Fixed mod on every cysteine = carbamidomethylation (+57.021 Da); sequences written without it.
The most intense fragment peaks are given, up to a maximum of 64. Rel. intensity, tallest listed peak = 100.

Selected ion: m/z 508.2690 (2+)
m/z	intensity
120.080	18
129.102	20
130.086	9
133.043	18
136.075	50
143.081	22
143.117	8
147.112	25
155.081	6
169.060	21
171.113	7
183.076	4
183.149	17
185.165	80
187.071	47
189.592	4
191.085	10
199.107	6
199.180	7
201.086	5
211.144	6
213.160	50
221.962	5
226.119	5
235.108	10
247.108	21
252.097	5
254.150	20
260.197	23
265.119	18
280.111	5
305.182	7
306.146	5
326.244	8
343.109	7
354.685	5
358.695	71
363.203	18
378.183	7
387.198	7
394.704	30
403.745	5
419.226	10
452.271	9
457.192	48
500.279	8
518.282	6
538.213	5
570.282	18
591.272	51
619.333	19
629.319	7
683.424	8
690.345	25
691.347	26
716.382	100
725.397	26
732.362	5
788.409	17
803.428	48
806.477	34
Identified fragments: 129.102 y1-H2O; 130.086 y1-NH3; 147.112 y1; 169.060 b2-H2O; 187.071 b2; 260.197 y2; 358.695 y6^2; 457.192 internal-PTEE; 518.282 y4; 619.333 y5; 716.382 y6
Best match: EGIPTEEIK [0.99]
Modified residues: none | Formula: C44H74N10O17 | Error: +0.1 ppm | Cleavages seen: 6 of 8 | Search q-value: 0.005 | Measured neutral mass: 1014.523 Da | Residues whose order the peaks leave open: E1-G2

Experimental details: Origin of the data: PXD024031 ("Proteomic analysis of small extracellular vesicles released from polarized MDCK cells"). Species: Canis lupus familiaris. Digestion protease: trypsin. Instrument: Q Exactive.